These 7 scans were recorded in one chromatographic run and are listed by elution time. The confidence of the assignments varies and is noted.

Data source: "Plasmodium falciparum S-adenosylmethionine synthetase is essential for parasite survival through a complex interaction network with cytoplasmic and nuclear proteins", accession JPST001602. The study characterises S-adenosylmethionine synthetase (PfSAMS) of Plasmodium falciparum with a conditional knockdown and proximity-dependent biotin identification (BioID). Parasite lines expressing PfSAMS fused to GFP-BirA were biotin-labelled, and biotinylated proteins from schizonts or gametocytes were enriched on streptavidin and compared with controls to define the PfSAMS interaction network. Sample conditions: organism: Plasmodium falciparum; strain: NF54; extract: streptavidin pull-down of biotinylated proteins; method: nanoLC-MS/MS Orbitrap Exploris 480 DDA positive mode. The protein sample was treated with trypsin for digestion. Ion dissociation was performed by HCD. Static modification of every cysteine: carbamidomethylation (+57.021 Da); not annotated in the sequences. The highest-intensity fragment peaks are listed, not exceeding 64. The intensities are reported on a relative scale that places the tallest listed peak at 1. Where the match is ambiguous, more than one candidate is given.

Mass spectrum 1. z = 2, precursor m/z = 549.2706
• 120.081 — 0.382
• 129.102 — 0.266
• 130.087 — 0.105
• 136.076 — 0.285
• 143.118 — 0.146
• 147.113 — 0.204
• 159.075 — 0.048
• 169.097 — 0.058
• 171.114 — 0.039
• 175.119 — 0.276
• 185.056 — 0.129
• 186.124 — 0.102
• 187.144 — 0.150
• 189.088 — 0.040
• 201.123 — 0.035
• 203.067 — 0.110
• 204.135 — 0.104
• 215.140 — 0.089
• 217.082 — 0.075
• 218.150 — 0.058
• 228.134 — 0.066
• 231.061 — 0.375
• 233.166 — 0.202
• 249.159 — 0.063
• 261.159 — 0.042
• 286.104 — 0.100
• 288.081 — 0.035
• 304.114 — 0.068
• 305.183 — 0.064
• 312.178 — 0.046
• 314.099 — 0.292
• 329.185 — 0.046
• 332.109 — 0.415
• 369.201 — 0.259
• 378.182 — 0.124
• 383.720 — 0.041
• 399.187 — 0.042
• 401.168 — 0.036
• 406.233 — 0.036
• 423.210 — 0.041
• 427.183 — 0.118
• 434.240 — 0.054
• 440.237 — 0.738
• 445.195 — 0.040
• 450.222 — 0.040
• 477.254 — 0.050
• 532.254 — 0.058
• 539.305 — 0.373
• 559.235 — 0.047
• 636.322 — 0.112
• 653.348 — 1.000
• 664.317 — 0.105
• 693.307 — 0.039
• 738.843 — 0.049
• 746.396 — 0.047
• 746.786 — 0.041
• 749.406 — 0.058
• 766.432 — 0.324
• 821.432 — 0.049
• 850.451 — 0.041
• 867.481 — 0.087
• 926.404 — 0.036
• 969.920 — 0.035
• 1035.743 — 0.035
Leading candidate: DDTLNVAGHR, 99%
Calculated mass: 1096.5261 Da
Marked peaks: 175.119 y_1+; 312.178 y_2+; 369.201 y_3+; 440.237 y_4+; 539.305 y_5+; 653.348 y_6+; 766.432 y_7+; 383.720 y_7++; 867.481 y_8+; 434.240 y_8++; 231.061 b_2+; 332.109 b_3+; 445.195 b_4+; 559.235 b_5+; 423.210 y_4-NH3+; 636.322 y_6-NH3+; 749.406 y_7-NH3+; 850.451 y_8-NH3+; 314.099 b_3-H2O+; 427.183 b_4-H2O+; 203.067 a_2+; 304.114 a_3+; 143.118 VA-CO internal; 171.114 VA internal; 187.144 TL-CO internal; 189.088 DT-CO internal; 215.140 TL internal; 217.082 DT internal; 228.134 LN internal; 329.185 TLN internal

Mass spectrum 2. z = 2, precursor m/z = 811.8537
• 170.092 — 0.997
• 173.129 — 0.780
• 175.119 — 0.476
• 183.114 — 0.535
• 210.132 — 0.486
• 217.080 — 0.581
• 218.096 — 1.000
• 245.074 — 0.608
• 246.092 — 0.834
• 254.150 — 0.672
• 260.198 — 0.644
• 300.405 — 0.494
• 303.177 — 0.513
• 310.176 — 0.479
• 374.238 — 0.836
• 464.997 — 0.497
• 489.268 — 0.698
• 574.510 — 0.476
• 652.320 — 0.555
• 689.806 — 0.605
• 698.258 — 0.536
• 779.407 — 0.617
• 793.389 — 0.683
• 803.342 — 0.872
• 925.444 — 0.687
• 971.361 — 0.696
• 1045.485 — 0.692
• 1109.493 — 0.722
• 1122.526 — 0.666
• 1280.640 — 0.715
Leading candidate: NMEDAHICYN[Deamidated]NLK, 75%; else NMEDAHICYNN[Deamidated]LK, 20%
The fragments leave the site open.
Marked peaks, assuming the first: 260.198 y_2+; 374.238 y_3+; 489.268 y_4+; 652.320 y_5+; 925.444 y_7+; 246.092 b_2+; 698.258 b_6+; 971.361 b_8+; 1045.485 y_8-NH3+; 218.096 a_2+; 803.342 p-NH3++

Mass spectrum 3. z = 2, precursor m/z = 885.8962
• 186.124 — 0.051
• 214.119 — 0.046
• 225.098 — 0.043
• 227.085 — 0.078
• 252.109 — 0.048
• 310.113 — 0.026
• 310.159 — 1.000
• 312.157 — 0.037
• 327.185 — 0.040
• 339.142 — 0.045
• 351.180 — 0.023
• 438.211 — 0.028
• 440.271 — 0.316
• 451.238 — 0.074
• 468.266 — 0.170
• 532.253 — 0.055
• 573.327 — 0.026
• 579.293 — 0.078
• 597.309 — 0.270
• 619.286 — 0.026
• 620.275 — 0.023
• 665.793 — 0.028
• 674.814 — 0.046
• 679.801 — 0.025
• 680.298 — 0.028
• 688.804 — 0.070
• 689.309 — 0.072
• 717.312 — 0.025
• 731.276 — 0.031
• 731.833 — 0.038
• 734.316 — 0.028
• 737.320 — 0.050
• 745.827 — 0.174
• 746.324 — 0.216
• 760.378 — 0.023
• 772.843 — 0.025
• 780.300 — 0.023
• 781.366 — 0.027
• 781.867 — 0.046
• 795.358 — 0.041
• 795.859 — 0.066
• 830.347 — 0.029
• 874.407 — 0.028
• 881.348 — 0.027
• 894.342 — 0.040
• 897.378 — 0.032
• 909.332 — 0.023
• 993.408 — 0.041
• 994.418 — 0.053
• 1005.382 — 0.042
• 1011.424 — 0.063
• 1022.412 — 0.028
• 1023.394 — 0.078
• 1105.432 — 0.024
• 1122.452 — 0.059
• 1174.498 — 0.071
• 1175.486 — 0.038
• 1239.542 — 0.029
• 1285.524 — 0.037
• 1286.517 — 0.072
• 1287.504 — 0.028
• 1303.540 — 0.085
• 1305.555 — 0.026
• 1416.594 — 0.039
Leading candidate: NFRNSRNTTCPDCK as its M+1 isotope, 45%
Marked peaks: 780.300 y_6+; 881.348 y_7+; 532.253 b_4+; 619.286 b_5+; 674.814 b_11++; 745.827 y_12-H2O++; 746.324 y_12-NH3++

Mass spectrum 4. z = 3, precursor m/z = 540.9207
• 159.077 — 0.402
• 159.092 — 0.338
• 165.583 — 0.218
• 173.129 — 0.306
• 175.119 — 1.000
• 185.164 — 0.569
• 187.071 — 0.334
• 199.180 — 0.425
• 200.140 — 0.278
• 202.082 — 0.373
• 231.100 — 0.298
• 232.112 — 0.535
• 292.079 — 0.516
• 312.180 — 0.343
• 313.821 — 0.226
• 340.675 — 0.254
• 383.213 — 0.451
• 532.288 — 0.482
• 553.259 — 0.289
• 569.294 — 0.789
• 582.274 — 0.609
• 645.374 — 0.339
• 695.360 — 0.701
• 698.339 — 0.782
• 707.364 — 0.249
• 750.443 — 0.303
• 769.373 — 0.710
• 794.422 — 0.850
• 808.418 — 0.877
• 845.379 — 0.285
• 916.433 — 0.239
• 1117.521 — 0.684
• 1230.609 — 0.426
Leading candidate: MCVISNFAEWAHR, 99%
Calculated mass: 1619.7337 Da
Marked peaks: 175.119 y_1+; 312.180 y_2+; 383.213 y_3+; 569.294 y_4+; 698.339 y_5+; 769.373 y_6+; 916.433 y_7+; 1117.521 y_9+; 1230.609 y_10+; 292.079 b_2+; 202.082 SN internal; 159.092 imm W

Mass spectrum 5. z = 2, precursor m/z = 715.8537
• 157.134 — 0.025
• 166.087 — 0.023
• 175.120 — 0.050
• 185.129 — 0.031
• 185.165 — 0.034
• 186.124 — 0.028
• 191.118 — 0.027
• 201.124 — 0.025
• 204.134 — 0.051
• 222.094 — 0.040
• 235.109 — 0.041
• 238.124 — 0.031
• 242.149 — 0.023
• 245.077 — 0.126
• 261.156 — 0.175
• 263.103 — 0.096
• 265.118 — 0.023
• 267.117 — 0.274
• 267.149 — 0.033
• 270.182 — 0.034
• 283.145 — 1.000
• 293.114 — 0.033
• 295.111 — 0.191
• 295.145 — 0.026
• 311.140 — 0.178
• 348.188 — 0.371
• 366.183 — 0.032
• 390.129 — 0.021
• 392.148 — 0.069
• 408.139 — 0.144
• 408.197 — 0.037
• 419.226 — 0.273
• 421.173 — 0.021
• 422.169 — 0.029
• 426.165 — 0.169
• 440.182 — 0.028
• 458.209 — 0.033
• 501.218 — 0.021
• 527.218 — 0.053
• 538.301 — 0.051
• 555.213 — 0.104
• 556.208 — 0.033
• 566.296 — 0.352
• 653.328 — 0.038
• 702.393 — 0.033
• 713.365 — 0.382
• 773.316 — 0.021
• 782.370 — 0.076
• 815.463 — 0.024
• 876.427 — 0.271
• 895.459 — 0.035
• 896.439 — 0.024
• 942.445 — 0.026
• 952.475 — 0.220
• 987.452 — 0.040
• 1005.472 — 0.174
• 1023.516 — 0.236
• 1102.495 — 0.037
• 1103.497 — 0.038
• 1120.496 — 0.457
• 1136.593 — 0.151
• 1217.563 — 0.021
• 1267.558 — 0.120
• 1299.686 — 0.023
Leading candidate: MYIAGIEDSLYR, 99%
Calculated mass: 1429.6912 Da
Marked peaks: 175.120 y_1+; 538.301 y_4+; 653.328 y_5+; 782.370 y_6+; 895.459 y_7+; 952.475 y_8+; 1023.516 y_9+; 1136.593 y_10+; 295.111 b_2+; 408.197 b_3+; 267.117 a_2+

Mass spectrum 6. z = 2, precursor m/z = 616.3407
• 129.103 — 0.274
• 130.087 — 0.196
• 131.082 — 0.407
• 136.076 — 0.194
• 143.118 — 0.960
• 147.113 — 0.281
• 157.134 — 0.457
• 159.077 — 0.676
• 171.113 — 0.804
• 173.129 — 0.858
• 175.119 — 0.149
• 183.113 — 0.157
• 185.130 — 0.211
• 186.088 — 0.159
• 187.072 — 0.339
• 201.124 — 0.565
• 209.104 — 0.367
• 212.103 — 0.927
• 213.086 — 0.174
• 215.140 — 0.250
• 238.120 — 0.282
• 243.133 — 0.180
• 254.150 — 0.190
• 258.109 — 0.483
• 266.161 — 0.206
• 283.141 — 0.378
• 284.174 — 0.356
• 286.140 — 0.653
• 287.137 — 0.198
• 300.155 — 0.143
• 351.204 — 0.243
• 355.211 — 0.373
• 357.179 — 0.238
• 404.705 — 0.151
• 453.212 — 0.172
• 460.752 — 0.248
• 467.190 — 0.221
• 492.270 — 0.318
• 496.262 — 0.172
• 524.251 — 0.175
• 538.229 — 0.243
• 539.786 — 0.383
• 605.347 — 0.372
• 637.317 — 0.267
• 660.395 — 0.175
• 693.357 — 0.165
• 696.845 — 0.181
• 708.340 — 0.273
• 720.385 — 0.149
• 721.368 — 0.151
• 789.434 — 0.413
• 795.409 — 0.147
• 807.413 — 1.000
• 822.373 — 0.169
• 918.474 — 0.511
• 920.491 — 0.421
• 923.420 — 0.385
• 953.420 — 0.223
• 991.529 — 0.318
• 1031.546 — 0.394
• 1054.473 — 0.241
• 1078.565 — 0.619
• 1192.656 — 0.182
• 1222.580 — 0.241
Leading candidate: SIIEEALMGIR, 85%
Calculated mass: 1230.6642 Da
Marked peaks: 175.119 y_1+; 660.395 y_6+; 789.434 y_7+; 918.474 y_8+; 1031.546 y_9+; 201.124 b_2+; 183.113 b_2-H2O+; 173.129 a_2+

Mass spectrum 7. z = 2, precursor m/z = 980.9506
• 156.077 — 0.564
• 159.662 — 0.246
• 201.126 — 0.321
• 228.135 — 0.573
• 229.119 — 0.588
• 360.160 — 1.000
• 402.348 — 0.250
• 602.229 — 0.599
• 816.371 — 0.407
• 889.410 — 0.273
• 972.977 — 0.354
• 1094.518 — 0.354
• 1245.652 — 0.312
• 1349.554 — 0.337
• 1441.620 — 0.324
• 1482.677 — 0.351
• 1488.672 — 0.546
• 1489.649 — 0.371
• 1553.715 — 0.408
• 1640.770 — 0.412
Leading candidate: IDMIDESEVLTIADEMH, 90%
Calculated mass: 1959.8805 Da
Marked peaks: 156.077 y_1+; 602.229 y_5+; 816.371 y_7+; 1488.672 y_13+; 229.119 b_2+; 360.160 b_3+; 201.126 a_2+